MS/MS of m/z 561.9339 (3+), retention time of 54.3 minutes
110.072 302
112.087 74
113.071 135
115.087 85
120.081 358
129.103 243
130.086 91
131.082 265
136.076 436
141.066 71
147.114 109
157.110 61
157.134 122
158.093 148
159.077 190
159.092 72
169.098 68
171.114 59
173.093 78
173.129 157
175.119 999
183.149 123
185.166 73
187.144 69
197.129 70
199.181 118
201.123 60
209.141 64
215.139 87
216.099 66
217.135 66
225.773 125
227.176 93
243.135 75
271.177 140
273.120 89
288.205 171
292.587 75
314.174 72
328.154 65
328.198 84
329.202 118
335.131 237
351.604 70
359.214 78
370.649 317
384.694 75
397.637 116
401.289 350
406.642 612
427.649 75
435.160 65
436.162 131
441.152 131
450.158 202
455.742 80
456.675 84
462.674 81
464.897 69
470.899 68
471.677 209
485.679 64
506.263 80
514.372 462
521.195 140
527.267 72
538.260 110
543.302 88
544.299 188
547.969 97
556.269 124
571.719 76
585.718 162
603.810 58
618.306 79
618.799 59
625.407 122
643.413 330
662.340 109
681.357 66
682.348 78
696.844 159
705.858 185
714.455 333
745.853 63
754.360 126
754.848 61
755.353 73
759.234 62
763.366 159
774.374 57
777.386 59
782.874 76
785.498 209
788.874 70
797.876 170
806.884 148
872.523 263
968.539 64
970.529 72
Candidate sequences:
#1 ASDSANLDSAAELLIR, carrying a calcium ion in place of two protons (+37.947 Da) at an undetermined site (confidence 80%)
#2 ASDSANLDSAAELLLR with a calcium ion in place of two protons (+37.947 Da); the site is not settled (confidence 10%)
I/L variants: identical fragment masses.
Measured neutral mass: 1682.780 Da
Peaks accounted for, assuming the first: imm R-NH3 at 112.09, a2 at 131.08, b2-H2O at 141.07, y1-H2O at 157.11, y1-NH3 at 158.09, b2 at 159.08, y1 at 175.12, y2-NH3 at 271.18, int. SAN at 273.12, y2 at 288.21, int. AEL at 314.17, y3 at 401.29, y4 at 514.37, y15^3+ at 538.26, precursor-NH3^3+ at 556.27, y11-NH3^2+ at 618.31, y5-H2O at 625.41, y5 at 643.41, y12^2+ at 662.34, y13-H2O^2+ at 696.84, y13^2+ at 705.86, y6 at 714.46, y14-H2O^2+ at 754.36, y14-NH3^2+ at 754.85, y14-NH3^2+ M+1 at 755.35, y14^2+ at 763.37, y7 at 785.50, y15-H2O^2+ at 797.88, y15^2+ at 806.88, y8 at 872.52

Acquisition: Organism of origin: Triticum aestivum. Conditions of this sample: material: protoplasts; genotype: transient expression of TaSGT1-GFP; treatment: bait TaSGT1-GFP; time: 16 h after transfection; extract: immunoprecipitation eluate. Protease used: trypsin. Fragmentation used: HCD.